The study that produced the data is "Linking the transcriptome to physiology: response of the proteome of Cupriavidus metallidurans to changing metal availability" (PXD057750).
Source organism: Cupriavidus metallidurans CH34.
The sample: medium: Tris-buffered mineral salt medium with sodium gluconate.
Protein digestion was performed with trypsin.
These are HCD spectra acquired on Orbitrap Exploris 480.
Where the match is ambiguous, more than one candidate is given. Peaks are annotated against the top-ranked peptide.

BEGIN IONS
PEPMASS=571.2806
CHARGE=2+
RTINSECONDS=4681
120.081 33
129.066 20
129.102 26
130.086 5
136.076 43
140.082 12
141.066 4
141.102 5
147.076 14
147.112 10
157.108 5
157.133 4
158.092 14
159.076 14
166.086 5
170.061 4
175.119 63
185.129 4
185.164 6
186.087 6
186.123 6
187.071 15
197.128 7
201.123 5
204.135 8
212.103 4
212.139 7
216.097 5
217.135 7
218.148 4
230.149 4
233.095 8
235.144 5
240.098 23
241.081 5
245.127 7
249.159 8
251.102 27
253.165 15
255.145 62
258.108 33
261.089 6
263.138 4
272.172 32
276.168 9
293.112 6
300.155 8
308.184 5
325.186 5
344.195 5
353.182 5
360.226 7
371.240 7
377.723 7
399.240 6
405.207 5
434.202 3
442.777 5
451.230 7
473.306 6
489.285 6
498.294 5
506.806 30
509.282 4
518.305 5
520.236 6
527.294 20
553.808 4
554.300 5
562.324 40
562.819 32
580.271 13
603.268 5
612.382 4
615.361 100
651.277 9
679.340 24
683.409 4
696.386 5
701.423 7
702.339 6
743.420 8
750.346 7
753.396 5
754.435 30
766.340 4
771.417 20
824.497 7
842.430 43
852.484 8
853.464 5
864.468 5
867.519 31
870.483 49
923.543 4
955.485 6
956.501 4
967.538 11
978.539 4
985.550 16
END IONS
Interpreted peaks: 120.081 is imm. F; 136.076 is imm. Y; 157.108 is y1-18; 158.092 is y1-17; 159.076 is a2; 175.119 is y1; 187.071 is b2; 300.155 is b3; 434.202 is y3-17; 451.230 is y3; 580.271 is y4; 679.340 is y5; 955.485 is y7
Call: DAIYVEFER (prob. 99%)
Modifications: none | Molecular formula: C52H76N12O17 | Calculated mass: 1140.5451 Da | Error: +1.3 ppm | Protein match: GTPase Der (der, Q1LLJ5) | Taxon: Cupriavidus metallidurans | Measured neutral mass: 1140.547 Da